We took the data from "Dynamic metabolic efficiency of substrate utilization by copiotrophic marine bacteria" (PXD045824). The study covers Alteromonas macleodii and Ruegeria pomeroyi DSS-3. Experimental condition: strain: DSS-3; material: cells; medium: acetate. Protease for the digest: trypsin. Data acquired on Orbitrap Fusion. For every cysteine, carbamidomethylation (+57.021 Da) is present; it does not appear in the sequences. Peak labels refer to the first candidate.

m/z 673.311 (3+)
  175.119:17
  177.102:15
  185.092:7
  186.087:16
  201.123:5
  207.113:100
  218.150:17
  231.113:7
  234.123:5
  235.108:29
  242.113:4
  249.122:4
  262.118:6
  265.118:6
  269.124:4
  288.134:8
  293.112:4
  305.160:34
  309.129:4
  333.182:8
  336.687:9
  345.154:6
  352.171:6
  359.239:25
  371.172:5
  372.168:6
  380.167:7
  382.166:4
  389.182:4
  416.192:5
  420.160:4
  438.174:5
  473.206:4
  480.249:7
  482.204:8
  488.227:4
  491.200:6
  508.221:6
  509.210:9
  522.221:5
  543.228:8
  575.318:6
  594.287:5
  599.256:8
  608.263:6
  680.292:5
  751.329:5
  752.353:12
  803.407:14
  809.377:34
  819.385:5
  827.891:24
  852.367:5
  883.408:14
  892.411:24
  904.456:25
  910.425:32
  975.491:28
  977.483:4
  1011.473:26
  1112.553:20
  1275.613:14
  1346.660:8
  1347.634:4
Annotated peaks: 175.119 [y1+ +R] | 359.239 [y3+ +AL] | 575.318 [y5+ +TD] | 336.687 [y6++ +P] | 803.407 [y7+ +M] | 904.456 [y8+ +T] | 975.491 [y9+ +A] | 1112.553 [y10+ +H] | 1275.613 [y11+ +Y] | 1346.660 [y12+ +A] | 827.891 [y16++] | 892.411 [y17++ +E] | 235.108 [b2+ +AY] | 522.221 [b10++] | 608.263 [b12++ +AT] | 819.385 [y16-NH3++] | 883.408 [y17-H2O++] | 599.256 [b12-H2O++] | 207.113 [a2+] | 265.118 [internal-YE-CO] | 293.112 [internal-YE] | 309.129 [internal-GGGH] | 372.168 [internal-HAY]
Leading candidate: AYEGGGHAYHATMPTDALR
Est. probability: 99%
Molecular formula: C87H128N26O28S | Calculated monoisotopic mass: 2016.9112 Da | Intensity explained: 52% | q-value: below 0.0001 | Source protein: Aminotransferase family protein (SPO1370, Q5LTP3) | Residues: 239-257 | Species: Ruegeria pomeroyi | Order taken from the database: A1-Y2, G4-H7, T15-D16, A17-L18
Apparently also in the isolation window: AGGFTTGGTNFDAK (2+), giving 186.087 [b3+] | 218.150 [y2+] | 480.249 [y4+] | 594.287 [y5+] | 752.353 [y7+] | 809.377 [y8+] | 910.425 [y9+] | 1011.473 [y10+]